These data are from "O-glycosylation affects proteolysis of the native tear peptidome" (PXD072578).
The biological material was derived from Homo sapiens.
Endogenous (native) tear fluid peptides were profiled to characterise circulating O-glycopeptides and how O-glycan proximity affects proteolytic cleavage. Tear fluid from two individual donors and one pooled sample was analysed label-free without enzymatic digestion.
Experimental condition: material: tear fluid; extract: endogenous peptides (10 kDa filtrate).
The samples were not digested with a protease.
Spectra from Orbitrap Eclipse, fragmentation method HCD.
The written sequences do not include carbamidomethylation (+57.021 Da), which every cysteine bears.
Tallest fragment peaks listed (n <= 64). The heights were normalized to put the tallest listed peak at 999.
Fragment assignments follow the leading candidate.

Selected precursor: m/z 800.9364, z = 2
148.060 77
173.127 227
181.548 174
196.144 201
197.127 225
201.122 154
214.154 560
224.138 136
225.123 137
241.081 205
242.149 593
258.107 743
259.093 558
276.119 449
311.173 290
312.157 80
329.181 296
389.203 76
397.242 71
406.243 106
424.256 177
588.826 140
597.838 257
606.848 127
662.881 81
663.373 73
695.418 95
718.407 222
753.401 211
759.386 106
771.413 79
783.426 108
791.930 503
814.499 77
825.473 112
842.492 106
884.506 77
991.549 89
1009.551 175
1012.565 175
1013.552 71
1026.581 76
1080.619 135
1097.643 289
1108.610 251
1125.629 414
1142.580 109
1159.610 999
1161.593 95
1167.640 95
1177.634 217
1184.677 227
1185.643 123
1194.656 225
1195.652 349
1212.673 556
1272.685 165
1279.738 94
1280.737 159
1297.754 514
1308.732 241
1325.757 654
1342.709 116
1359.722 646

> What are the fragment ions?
{"y1": 148.060, "int(LS-CO)": 173.127, "int(LS)": 201.122, "a2": 214.154, "b2-H2O": 224.138, "b2-NH3": 225.123, "b2": 242.149, "y2-H2O": 258.107, "y2-NH3": 259.093, "y2": 276.119, "b3-H2O": 311.173, "b3-NH3": 312.157, "b3": 329.181, "y3": 389.203, "b4-H2O": 424.256, "b11-H2O++": 597.838, "b11++": 606.848, "b12++": 663.373, "b6": 695.418, "b13-H2O++": 718.407, "y7": 759.386, "precursor-H2O++": 791.930, "b7": 842.492, "b9-NH3": 1009.551, "b9": 1026.581, "a10": 1097.643, "b10-NH3": 1108.610, "b10": 1125.629, "y10-NH3": 1142.580, "y10": 1159.610, "a11": 1184.677, "b11-H2O": 1194.656, "b11-NH3": 1195.652, "b11": 1212.673, "y11": 1272.685, "a12": 1297.754, "b12-NH3": 1308.732, "b12": 1325.757, "y12-NH3": 1342.709, "y12": 1359.722}

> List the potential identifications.
QLSLPRFPSVSLQE
Match probability: 99%

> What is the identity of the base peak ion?
m/z 1159.610 is labelled y10, which refers to the last 10 residues (PRFPSVSLQE), charge 1+.